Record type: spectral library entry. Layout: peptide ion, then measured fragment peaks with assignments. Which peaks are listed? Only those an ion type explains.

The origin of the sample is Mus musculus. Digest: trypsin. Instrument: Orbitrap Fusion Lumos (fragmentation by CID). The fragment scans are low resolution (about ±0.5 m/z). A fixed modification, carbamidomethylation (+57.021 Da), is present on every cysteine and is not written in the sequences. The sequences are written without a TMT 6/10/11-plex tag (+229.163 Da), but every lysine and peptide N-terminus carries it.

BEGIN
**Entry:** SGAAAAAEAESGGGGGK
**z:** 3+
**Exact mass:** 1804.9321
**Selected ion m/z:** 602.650
peak_mz  RelativeIntensity  annotation
365.32  13  b7++
374.65  11  y7++
376.23  31  y1
429.79  32  b8++
433.26  50  y2
434.27  9  y2 M+1
445.14  4  b3
465.34  60  b9++
488.23  5  a4
490.28  54  y3
491.29  9  y3 M+1
516.24  9  b4
529.89  76  b10++
547.27  37  y4
548.30  9  y4 M+1
564.27  10  b11-H2O++
573.36  60  b11++
586.22  12  y5-H2O
592.74  29  b12-H2O++
621.24  6  b13-H2O++
630.17  41  b13++
643.29  5  y6-H2O
658.83  100  b14++
661.33  30  y6
662.34  8  y6 M+1
678.46  7  b15-H2O++
687.48  59  b15++
715.98  31  b16++
729.37  17  b7
748.38  16  y7
749.40  5  y7 M+1
858.40  26  b8
859.41  13  b8 M+1
877.44  5  y8
929.47  12  b9
1058.52  13  b10
1059.43  6  b10 M+1
END
Estimated confidence: 0.99

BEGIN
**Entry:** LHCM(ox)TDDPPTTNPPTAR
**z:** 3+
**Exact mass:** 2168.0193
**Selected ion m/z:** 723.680
peak_mz  RelativeIntensity  annotation
343.25  7  b1
444.34  9  y4
480.29  6  b2
502.17  11  b6++
517.38  7  y10-H2O++
526.40  93  y10++
541.29  34  y5
542.28  5  y5 M+1
559.83  100  b7++
608.28  16  b8++
655.35  9  y6
756.38  8  y7
806.05  11  b12-H2O++
815.00  24  b12++
888.46  12  b5
954.45  16  y9
955.39  6  y9 M+1
1051.52  48  y10
1052.49  14  y10 M+1
1118.42  49  b7
1119.43  14  b7 M+1
1166.51  6  y11
END
Estimated confidence: 0.98

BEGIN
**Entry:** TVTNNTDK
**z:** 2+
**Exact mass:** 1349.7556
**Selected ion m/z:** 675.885
peak_mz  RelativeIntensity  annotation
303.19  5  a1
331.19  21  b1
359.22  4  y1-NH3
376.22  87  y1
377.24  7  y1 M+1
402.28  6  a2
412.23  4  b2-H2O
430.20  21  b2
431.11  3  b2 M+1
491.25  8  y2
531.31  15  b3
592.29  9  y3
645.42  16  b4
667.19  58  parent-H2O++
689.33  3  y4-NH3
706.29  10  y4
759.39  10  b5
803.34  4  y5-NH3
820.36  16  y5
821.27  3  y5 M+1
860.43  8  b6
921.47  39  y6
922.41  7  y6 M+1
957.46  3  b7-H2O
958.43  7  b7-NH3
975.45  100  b7
976.47  28  b7 M+1
1020.50  22  y7
1021.56  5  y7 M+1
END
Estimated confidence: 0.99

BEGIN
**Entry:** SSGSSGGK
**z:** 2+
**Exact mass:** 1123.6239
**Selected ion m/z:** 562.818
peak_mz  RelativeIntensity  annotation
289.09  10  a1 or y4++
317.18  20  b1
376.27  17  y1
386.14  5  b2-H2O
404.20  16  b2
433.23  12  y2 or a3
490.29  22  y3
553.90  100  parent-H2O++
577.33  21  y4
617.32  9  b5-H2O
635.32  10  b5
664.31  13  y5
674.28  5  b6-H2O
692.24  8  b6
721.37  30  y6
722.34  6  y6 M+1
749.31  5  b7
808.38  49  y7
809.38  7  y7 M+1
END
Estimated confidence: 0.99